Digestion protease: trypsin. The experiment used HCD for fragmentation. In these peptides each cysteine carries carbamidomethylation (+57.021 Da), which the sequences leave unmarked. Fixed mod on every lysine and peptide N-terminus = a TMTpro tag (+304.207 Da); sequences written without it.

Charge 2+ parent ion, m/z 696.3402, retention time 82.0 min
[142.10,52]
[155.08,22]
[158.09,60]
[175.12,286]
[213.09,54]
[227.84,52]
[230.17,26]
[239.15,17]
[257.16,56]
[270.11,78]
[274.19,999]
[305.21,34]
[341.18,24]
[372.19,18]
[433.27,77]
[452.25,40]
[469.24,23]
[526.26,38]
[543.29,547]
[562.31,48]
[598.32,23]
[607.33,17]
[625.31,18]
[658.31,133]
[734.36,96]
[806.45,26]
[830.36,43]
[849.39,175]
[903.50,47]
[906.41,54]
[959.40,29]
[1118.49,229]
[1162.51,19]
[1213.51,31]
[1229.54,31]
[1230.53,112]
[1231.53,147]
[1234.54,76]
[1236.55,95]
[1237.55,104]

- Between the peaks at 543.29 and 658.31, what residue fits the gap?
  A gap of 115.02 fits aspartate (D), residue mass 115.03.

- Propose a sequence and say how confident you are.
  QEGDDGPDVR - secure, 99%

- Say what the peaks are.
  155.08 = int GP, 158.09 = y1-NH3, 175.12 = y1, 213.09 = int PD, 257.16 = y2-NH3, 270.11 = int DGP, 274.19 = y2, 305.21 = tag ion, 372.19 = y3-NH3, 433.27 = b1, 469.24 = y4-NH3, 526.26 = y5-NH3, 543.29 = y5, 562.31 = b2, 658.31 = y6, 734.36 = b4, 830.36 = y8, 849.39 = b5, 906.41 = b6, 959.40 = y9, 1118.49 = b8

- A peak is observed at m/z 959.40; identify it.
  Peak at m/z 959.40, assigned y9: the last 9 residues (EGDDGPDVR), charge 1+.

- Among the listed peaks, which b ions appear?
  b1, b2, b4, b5, b6 and b8.